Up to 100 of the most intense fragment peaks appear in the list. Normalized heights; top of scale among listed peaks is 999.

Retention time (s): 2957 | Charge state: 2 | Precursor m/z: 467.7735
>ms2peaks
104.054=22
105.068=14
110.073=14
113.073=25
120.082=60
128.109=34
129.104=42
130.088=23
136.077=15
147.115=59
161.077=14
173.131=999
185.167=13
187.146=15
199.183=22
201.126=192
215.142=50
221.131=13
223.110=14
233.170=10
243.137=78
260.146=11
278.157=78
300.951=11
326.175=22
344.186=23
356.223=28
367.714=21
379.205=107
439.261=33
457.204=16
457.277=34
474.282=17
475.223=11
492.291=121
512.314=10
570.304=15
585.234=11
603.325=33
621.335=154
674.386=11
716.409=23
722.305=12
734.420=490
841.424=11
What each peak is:
mz,ion
173.131,a2
734.420,y6
201.126,b2
621.335,y5
492.291,y4
379.205,y3
278.157,y2
243.137,internal IE
147.115,y1
215.142,internal LT
129.104,y1-18
603.325,y5-18
356.223,internal IIE
130.088,y1-17
716.409,y6-18
344.186,internal ELT
326.175,internal ELT-18
104.054,imm. M
367.714,y6^2+
474.282,y4-18
187.146,internal LT-28
260.146,y2-18
Candidate sequences:
1) SIIELTMK (99%)
Mods: none; Molecular formula: C41H75N9O13S; Theoretical neutral mass: 933.5205 Da; Error: +12.8 ppm; Residues whose order the peaks leave open: S1-I2

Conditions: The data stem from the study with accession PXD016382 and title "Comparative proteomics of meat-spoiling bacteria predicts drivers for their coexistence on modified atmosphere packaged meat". Sample details: material: bacterial cells; medium: meat simulation medium; time: exponential growth phase. Digestion enzyme: trypsin. Instrument and fragmentation method: Q Exactive HF-X, HCD.